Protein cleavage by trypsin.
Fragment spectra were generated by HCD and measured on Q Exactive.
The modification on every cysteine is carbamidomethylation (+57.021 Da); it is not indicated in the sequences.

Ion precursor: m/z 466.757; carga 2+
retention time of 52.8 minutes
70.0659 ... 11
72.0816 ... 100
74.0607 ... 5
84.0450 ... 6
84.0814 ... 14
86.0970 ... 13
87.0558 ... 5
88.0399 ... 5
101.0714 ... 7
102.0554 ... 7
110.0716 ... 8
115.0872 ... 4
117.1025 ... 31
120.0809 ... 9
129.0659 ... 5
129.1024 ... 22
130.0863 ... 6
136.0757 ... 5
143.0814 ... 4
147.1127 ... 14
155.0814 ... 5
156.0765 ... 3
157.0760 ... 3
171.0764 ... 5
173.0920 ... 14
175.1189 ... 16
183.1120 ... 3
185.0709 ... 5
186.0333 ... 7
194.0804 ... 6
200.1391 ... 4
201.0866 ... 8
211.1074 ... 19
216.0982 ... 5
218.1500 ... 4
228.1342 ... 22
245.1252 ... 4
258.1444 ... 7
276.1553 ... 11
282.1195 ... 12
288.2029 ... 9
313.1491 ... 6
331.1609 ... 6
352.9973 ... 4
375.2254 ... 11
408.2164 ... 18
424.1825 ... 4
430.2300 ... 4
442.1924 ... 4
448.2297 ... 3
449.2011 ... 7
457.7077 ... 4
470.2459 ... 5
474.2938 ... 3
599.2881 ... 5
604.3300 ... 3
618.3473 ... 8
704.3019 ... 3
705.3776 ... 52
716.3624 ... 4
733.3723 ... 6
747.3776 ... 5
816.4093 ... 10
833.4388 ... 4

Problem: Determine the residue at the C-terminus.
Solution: Lysine [K].

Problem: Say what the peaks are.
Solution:
ion	m/z
y1	147.1127
y2	276.1553
y3	375.2254
y4	474.2938
y6	618.3473
y7	705.3776
y8	833.4388
b2	228.1342
y1-H2O	129.1024
y1-NH3	130.0863
y2-H2O	258.1444
y8-NH3	816.4093
y8-H2O²⁺	408.2164
b2-NH3	211.1074
b5-NH3	442.1924
a2	200.1391
int QS	216.0982
int SGSV	331.1609
V immonium	72.0816
E-H2O immonium	84.0450
K-NH3 immonium	84.0814
Q immonium	101.0714
E immonium	102.0554

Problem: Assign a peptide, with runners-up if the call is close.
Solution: VQSGSVVEK
Confidence: 99%
Next best: none found

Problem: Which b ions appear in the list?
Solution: b2.